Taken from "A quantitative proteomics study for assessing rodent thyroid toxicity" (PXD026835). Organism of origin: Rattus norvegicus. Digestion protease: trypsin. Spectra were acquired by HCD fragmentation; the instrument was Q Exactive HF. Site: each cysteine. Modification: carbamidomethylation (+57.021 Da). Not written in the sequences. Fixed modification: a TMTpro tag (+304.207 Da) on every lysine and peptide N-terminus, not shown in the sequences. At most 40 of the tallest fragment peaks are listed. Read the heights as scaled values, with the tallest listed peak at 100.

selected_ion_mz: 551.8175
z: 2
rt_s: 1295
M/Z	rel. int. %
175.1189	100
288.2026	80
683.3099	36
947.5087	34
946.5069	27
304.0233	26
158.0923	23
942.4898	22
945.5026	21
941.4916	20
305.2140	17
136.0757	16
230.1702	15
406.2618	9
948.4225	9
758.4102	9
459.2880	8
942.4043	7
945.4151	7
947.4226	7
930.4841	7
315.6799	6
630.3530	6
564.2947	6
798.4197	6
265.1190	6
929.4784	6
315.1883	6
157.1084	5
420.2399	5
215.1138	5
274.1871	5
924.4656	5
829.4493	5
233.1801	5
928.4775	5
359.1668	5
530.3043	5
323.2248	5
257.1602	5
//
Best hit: PGNGQAVR
Confidence in the match: secure
Other candidates: none found
Elemental formula: C40[13C]7H80N14[15N]2O14
Calculated mass: 1101.6215 Da
Intensity explained: 31%
Bonds covered: 6 of 7
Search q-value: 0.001
From protein: Putative protein-lysine deacylase ABHD14B (Abhd14b, Q6DGG1)
Residues: 25-32
Organism: Rattus norvegicus
Order taken from the database: P1-G2
Fragment assignments:
175.1189 y1
158.0923 y1-NH3
305.2140 whole tag
758.4102 b5
459.2880 b2
630.3530 b4
157.1084 y1-H2O
274.1871 y2
829.4493 b6
530.3043 y5
257.1602 y2-NH3